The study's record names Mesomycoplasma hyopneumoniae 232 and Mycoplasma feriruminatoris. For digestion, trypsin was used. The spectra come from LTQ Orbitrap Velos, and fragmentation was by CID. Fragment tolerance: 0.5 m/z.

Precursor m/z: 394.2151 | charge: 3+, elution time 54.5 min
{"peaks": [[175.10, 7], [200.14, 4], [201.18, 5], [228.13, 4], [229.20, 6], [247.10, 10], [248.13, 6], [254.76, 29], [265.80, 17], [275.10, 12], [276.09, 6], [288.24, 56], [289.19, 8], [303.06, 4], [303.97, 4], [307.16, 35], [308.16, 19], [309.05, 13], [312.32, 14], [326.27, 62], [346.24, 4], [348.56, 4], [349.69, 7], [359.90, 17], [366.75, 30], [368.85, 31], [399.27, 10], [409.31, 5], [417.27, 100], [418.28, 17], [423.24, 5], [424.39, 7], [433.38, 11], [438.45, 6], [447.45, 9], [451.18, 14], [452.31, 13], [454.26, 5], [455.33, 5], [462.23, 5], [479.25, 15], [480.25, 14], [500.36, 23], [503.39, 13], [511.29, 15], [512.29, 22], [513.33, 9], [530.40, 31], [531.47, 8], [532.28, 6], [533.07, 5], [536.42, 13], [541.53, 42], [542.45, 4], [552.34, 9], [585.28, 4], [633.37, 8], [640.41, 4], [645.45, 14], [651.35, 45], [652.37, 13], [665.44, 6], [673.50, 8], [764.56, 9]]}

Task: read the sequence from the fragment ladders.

The precursor sits at m/z 394.2151 with charge 3+, so the neutral mass is 1179.623 Da.

y ladder (C-terminus first), start = water + proton (19.018):
y1 175.10: +156.08 = R
y2 288.24: +113.14 = L/I
y3 417.27: +129.03 = E
y4 530.40: +113.13 = L/I
y5 645.45: +115.05 = D
Intact peptide (MH+) less the final y ion: 535.18 = unidentified residues

b ladder as read from the N-terminus, with a proton (1.007) as the base:
b(n) 423.24: +422.23 = unidentified residues
b(n) 536.42: +113.18 = L/I
b(n) 651.35: +114.93 = D
b(n) 764.56: +113.21 = L/I
From the final b ion to the whole peptide (MH+ minus water): 398.06 = unidentified residues

The steps fix <gap 422.23>LDLELR, where a mass stands for residues that they leave open. L stands for leucine or isoleucine, which have the same mass.

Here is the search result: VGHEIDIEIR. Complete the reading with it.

- VGHE: calculated 422.191, observed 422.23
Total: 1179.625 Da calculated, 1179.623 Da from the precursor.

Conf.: 0.99
Explained peaks: y1 = 175.10 | y4++ = 265.80 | y2 = 288.24 | b6++ = 326.27 | y3-H2O = 399.27 | y3 = 417.27 | y3 iso1 = 418.28 | b4 = 423.24 | b8++ = 447.45 | y4 = 530.40 | y4 iso1 = 531.47 | b5 = 536.42 | y9++ = 541.53 | b6-H2O = 633.37 | y5 = 645.45 | b6 = 651.35 | b6 iso1 = 652.37 | b7 = 764.56